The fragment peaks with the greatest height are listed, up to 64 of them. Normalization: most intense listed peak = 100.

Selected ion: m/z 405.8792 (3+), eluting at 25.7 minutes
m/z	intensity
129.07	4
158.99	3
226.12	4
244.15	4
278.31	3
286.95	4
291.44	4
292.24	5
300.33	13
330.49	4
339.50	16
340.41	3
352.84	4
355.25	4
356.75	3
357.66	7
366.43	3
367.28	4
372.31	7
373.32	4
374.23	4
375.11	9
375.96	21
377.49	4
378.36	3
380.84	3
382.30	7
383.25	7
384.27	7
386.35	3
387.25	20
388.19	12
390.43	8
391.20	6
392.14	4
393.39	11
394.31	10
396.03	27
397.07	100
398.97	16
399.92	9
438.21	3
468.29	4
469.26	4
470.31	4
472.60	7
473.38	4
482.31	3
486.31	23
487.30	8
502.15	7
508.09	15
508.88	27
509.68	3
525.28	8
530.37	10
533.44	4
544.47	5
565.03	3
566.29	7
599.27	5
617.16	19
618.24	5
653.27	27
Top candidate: [Formyl]-KDTEDINKPK
Probability: 0.70
Other contenders: K[Formyl]DTEDINKPK, 0.10; KDT[Formyl]EDINKPK, 0.05
Protein match: Nucleolar complex protein 3 homolog (NOC3L, Q8WTT2)
Position in protein: 436-445
Fragment assignments, assuming the first:
129.07	4	?
158.99	3	?
226.12	4	?
244.15	4	?
278.31	3	?
286.95	4	?
291.44	4	?
292.24	5	?
300.33	13	y5 2+ or b5-H2O 2+
330.49	4	?
339.50	16	?
340.41	3	?
352.84	4	?
355.25	4	?
356.75	3	?
357.66	7	?
366.43	3	?
367.28	4	?
372.31	7	y3
373.32	4	?
374.23	4	?
375.11	9	?
375.96	21	?
377.49	4	?
378.36	3	?
380.84	3	?
382.30	7	?
383.25	7	?
384.27	7	?
386.35	3	?
387.25	20	?
388.19	12	?
390.43	8	?
391.20	6	?
392.14	4	?
393.39	11	?
394.31	10	?
396.03	27	?
397.07	100	?
398.97	16	?
399.92	9	?
438.21	3	?
468.29	4	?
469.26	4	?
470.31	4	?
472.60	7	?
473.38	4	?
482.31	3	?
486.31	23	y4
487.30	8	y4 isotope
502.15	7	b4
508.09	15	?
508.88	27	?
509.68	3	?
525.28	8	?
530.37	10	y9 2+
533.44	4	?
544.47	5	?
565.03	3	?
566.29	7	?
599.27	5	?
617.16	19	b5
618.24	5	b5 isotope
653.27	27	?

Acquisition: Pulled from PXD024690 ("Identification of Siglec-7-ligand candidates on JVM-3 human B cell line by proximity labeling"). Sample origin: Homo sapiens. Sample details: strain: JVM-3; material: cells; treatment: Siglec-7-Fc bait; extract: streptavidin pull-down of proximity-biotinylated proteins. The protease used was trypsin. The peptide ions were fragmented by CID; the mass spectrometer was LTQ Orbitrap Elite. MS2 resolution: low (0.5 m/z tolerance).